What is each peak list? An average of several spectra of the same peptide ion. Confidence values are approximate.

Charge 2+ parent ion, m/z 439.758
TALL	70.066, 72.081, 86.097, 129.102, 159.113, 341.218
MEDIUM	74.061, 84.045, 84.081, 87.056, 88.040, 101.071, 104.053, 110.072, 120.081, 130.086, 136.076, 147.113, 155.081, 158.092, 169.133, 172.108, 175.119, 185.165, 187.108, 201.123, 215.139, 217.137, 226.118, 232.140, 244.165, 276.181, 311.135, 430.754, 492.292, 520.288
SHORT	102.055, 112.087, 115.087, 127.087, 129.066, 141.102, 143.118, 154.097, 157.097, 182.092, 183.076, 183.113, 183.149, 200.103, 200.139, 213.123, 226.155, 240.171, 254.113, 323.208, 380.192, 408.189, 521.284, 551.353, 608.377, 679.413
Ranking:
- QAAGPLPPK | 0.99
Modifications: none; Elemental formula: C40H67N11O11; Theoretical neutral mass: 877.5022 Da; Share of listed intensity explained: 58%; Cleavages seen: 6 of 8; Order not fixed by the main ion series: Q1-A2, P5-L6
Fragment ions: 86.097 [L/I immonium], 341.218 [y3], 129.102 [y1-H2O], 70.066 [P immonium], 84.081 [K-NH3 immonium], 147.113 [y1], 244.165 [y2], 520.288 [b6-H2O], 430.754 [precursor-H2O^2+], 130.086 [y1-NH3], 155.081 [internal GP], 101.071 [a1], 84.045 [Q-NH3 immonium], 226.118 [internal AGP], 311.135 [b4-NH3], 172.108 [a2], 276.181 [y5^2+], 679.413 [y7], 254.113 [b3-NH3], 200.103 [b2], 608.377 [y6], 182.092 [b2-H2O], 183.076 [b2-NH3], 129.066 [internal AG], 521.284 [b6-H2O 13C], 226.155 [y2-H2O], 323.208 [y3-H2O], 127.087 [internal GP-CO], 408.189 [b5-NH3], 551.353 [y5]

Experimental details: The biological material was derived from Escherichia coli. MS/MS fragmentation: HCD.